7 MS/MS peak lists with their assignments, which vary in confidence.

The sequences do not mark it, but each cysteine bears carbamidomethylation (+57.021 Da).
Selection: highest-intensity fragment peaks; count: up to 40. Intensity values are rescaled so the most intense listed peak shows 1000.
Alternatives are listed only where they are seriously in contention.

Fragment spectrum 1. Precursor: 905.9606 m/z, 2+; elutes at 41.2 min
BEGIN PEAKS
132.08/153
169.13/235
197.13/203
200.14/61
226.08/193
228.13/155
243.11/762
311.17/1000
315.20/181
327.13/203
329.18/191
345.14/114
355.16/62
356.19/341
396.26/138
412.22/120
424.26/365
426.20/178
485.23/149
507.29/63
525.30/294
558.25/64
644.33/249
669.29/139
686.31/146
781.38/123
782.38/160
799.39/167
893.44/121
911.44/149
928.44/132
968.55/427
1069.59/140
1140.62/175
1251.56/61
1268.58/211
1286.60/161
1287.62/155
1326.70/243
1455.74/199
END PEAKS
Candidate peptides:
1. NQIEGEATPVNLTEPAK [90%]
Fragment matches: 200.14 = y2-H2O, 226.08 = b2-NH3, 243.11 = b2, 311.17 = int PVN, 315.20 = y3, 329.18 = int NLT, 356.19 = b3, 412.22 = int TPVN, 424.26 = int PVNL, 485.23 = b4, 525.30 = int PVNLT, 968.55 = y9, 1069.59 = y10, 1140.62 = y11, 1326.70 = y13, 1455.74 = y14

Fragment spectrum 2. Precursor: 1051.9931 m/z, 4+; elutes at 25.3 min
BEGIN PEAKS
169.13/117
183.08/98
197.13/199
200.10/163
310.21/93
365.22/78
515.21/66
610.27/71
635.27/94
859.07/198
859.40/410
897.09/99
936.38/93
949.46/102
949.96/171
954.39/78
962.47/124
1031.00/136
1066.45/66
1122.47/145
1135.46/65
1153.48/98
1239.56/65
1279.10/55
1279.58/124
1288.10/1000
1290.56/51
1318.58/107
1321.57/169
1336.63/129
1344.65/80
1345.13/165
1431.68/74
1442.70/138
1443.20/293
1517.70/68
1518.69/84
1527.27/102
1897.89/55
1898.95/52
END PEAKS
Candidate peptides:
1. AQPSSTFDTMSPAPVIPSNTDYPGPHHFEVTFQQSSTAK [60%]
Fragment matches: 169.13 = int PV-CO, 183.08 = b2-NH3, 197.13 = int PV, 200.10 = b2, 310.21 = int PVI, 365.22 = int PAPV, 515.21 = int PSNTD, 635.27 = int PSSTFD, 859.07 = y23+++, 859.40 = y23+++ M+1, 949.46 = y17++, 949.96 = y17++ M+1, 1031.00 = y18++, 1066.45 = b10, 1153.48 = b11, 1279.10 = y23-H2O++, 1279.58 = y23-NH3++, 1288.10 = y23++, 1321.57 = b13, 1344.65 = y24++, 1442.70 = y26++, 1443.20 = y26++ M+1, 1517.70 = b15

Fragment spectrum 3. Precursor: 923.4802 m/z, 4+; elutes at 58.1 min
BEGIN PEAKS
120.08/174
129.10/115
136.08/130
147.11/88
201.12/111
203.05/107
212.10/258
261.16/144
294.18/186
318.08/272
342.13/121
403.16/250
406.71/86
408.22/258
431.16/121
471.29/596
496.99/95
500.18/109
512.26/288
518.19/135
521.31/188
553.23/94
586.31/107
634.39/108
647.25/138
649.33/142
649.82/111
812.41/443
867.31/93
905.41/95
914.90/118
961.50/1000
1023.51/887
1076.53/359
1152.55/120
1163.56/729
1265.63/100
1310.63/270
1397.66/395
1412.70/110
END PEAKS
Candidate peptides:
1. QLRIQKDINELNLPKTCDISFSDPDDLLNFK via the M+1 peak [85%]
Fragment matches: 120.08 = imm F, 129.10 = y1-H2O, 147.11 = y1, 201.12 = int IS, 261.16 = y4++, 294.18 = y2, 408.22 = y3, 521.31 = y4, 634.39 = y5, 961.50 = y8, 1076.53 = y9, 1163.56 = y10, 1310.63 = y11, 1397.66 = y12

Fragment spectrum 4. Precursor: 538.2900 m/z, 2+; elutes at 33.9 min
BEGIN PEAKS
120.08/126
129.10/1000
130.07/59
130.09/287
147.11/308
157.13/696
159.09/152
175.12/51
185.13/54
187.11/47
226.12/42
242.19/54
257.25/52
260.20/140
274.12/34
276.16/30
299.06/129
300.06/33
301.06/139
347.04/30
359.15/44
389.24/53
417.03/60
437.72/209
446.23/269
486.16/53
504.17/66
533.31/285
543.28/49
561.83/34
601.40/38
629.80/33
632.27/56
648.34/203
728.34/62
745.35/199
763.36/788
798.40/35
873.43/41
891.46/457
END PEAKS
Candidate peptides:
1. ALKDDSWLK [99%]
Fragment matches: 129.10 = y1-H2O, 130.09 = y1-NH3, 147.11 = y1, 157.13 = a2, 159.09 = imm W, 185.13 = b2, 242.19 = y2-H2O, 260.20 = y2, 274.12 = int SW, 359.15 = int KDD, 437.72 = y7-NH3++, 446.23 = y7++, 504.17 = int DDSW, 533.31 = y4, 543.28 = b5, 648.34 = y5, 745.35 = y6-H2O, 763.36 = y6, 891.46 = y7

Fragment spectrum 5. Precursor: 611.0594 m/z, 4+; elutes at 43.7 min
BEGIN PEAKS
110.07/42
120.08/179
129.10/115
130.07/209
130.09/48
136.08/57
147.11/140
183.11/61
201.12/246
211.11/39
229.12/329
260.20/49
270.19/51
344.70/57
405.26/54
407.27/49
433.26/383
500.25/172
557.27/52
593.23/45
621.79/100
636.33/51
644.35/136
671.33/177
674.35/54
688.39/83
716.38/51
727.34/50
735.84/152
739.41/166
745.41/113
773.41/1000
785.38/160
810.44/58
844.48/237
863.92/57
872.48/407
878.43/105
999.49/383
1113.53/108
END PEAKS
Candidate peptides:
1. RLYPWGVVEVENPEHNDFLK [99%]
Fragment matches: 110.07 = imm H, 120.08 = imm F, 129.10 = y1-H2O, 130.09 = y1-NH3, 136.08 = imm Y, 147.11 = y1, 201.12 = int VE-CO, 211.11 = int VE-H2O, 229.12 = int VE, 260.20 = y2, 270.19 = b2, 405.26 = a3, 407.27 = y3, 433.26 = b3, 500.25 = y8++, 557.27 = y9++, 593.23 = int PEHND, 621.79 = y10++, 636.33 = y5, 671.33 = y11++, 735.84 = y12++, 773.41 = b6, 785.38 = y13++, 844.48 = a7, 872.48 = b7, 999.49 = y8, 1113.53 = y9

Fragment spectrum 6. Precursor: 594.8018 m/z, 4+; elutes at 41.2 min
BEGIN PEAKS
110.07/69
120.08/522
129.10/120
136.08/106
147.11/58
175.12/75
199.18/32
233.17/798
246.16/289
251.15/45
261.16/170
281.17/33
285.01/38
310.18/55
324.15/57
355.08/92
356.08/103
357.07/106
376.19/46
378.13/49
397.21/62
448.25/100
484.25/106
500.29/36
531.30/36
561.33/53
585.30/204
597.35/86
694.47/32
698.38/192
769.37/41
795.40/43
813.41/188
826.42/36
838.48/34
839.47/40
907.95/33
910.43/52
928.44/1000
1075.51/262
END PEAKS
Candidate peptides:
1. (ac)-LKTLMEMNGKLFDDLTSSYK [90%]
Fragment matches: 120.08 = imm F, 129.10 = y1-H2O, 136.08 = imm Y, 147.11 = y1, 233.17 = int LF-CO, 261.16 = int LF, 310.18 = y2, 376.19 = int LFD, 378.13 = int FDD, 397.21 = y3, 484.25 = y4, 585.30 = y5, 698.38 = y6, 795.40 = y7-H2O, 813.41 = y7, 910.43 = y8-H2O, 928.44 = y8, 1075.51 = y9

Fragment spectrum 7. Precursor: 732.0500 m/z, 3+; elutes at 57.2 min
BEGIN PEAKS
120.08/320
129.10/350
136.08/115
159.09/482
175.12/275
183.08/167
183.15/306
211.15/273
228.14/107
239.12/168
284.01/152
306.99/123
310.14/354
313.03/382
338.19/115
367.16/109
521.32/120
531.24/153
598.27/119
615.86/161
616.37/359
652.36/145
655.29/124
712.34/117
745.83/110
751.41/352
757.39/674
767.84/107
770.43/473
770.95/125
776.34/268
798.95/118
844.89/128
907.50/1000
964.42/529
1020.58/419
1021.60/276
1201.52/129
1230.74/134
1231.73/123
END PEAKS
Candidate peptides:
1. THVEMGPPDPILGVTEAFKR [99%]
Fragment matches: 120.08 = imm F, 175.12 = y1, 183.15 = int PI-CO, 211.15 = int PI, 239.12 = b2, 310.14 = int PPD, 338.19 = b3, 367.16 = int GPPD, 521.32 = y4, 531.24 = b10++, 598.27 = b5, 615.86 = y11++, 655.29 = b6, 751.41 = y6, 770.43 = y14++, 798.95 = y15++, 907.50 = y8, 964.42 = b9, 1020.58 = y9, 1230.74 = y11

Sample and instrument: The biological source of the sample is Homo sapiens. The data were collected using HCD fragmentation.